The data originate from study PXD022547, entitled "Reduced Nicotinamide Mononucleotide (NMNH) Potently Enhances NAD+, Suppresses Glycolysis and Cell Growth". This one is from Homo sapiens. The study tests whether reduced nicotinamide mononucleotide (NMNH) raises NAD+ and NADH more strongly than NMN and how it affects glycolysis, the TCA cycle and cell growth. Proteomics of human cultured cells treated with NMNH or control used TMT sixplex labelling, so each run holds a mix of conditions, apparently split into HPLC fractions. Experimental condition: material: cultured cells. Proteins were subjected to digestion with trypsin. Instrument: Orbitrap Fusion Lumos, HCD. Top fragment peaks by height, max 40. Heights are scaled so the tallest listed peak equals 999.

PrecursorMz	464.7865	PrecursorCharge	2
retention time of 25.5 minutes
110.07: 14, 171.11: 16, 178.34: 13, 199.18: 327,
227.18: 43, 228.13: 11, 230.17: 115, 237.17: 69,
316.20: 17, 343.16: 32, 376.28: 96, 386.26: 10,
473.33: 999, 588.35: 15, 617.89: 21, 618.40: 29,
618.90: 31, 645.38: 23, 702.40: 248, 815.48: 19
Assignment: IIGGDPK(+229.16)
Reliability: 99%
Chemical formula: C39[13C]4H74N9[15N]O12
Calculated mass: 927.5592 Da
Precursor mass error: -0.8 ppm
Explained intensity: 91%
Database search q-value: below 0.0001
Protein match: WD repeat-containing protein 1 (WDR1, O75083)
Observed mass: 927.558 Da
Explained peaks:
ion	m/z
int. IG	171.11
a2	199.18
b2	227.18
int. IGG	228.13
cleaved tag	230.17
int. IGGD	343.16
y1	376.28
y2	473.33
y3	588.35
y4	645.38
y5	702.40
y6	815.48